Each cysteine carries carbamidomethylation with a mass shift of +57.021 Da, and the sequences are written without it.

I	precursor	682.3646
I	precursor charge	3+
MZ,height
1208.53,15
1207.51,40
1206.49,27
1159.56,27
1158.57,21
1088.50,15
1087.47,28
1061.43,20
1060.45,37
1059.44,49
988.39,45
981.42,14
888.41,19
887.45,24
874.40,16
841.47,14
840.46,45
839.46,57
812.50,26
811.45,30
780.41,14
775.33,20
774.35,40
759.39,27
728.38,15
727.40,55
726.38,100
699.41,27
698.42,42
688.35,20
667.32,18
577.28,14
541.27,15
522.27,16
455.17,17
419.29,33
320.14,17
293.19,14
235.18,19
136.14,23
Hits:
1) YVRPPIIFGDIYRPHAM: high, 99%
Modified residues: none
Formula: C97H145N25O22S
Precursor error: +0.1 ppm
Matched intensity: 53%
Species: Trichodesmium erythraeum
Measured neutral mass: 2044.072 Da
Termini: one end was not made by the enzyme
Assignments: b6 726.38, b7 839.46, b6 iso1 727.40, y9 1059.44, a6 698.42, y6 774.35, y9 iso1 1060.45, b3 419.29, a7 811.45, y10 1206.49, y7 887.45, b10 1158.57, y6 iso1 775.33, a2 235.18, y4 455.17, b9 2+ 522.27

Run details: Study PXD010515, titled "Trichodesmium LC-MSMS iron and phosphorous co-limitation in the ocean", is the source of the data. Sample species: Trichodesmium erythraeum IMS101. Recorded for this sample: strain: IMS101. Proteolysis was carried out with trypsin. Mass spectrometer: Orbitrap Fusion. Fragment m/z values are accurate only to about 0.5.